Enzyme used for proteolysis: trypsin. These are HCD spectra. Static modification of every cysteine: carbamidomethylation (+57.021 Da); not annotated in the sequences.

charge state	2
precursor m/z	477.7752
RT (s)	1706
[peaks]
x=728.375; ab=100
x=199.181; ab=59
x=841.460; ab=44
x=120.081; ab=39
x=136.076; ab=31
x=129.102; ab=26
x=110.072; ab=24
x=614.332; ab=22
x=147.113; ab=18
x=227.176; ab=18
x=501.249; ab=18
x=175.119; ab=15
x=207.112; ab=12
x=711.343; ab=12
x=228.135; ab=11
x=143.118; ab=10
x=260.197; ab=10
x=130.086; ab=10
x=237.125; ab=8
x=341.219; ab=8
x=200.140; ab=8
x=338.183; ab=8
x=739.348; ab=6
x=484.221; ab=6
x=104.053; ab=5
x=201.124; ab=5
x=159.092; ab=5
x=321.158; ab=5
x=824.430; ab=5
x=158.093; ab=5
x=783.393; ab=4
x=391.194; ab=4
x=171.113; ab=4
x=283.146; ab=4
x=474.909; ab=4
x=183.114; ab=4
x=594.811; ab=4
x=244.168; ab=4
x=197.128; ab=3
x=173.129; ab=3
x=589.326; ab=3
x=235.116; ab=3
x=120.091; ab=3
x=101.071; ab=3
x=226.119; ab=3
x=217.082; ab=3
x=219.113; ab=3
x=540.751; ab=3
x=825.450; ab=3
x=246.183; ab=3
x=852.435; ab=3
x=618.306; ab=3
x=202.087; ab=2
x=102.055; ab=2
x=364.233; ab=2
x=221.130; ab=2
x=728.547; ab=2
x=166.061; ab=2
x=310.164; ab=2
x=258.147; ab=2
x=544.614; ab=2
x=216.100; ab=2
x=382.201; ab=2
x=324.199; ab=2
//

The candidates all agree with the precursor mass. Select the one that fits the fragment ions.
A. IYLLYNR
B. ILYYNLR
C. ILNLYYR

C fits best. b and y ions with a match: 2 for A, 4 for B and 8 for C.

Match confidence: 99%
Identified fragments: imm(Y) = 136.076 | y1-NH3+ = 158.093 | y1+ = 175.119 | a2+ = 199.181 | int(LN-CO) = 200.140 | b2+ = 227.176 | int(LN) = 228.135 | y2-NH3+ = 321.158 | y2+ = 338.183 | b3+ = 341.219 | y3-NH3+ = 484.221 | y3+ = 501.249 | y4+ = 614.332 | y5-NH3+ = 711.343 | y5+ = 728.375 | y6-NH3+ = 824.430 | y6+ = 841.460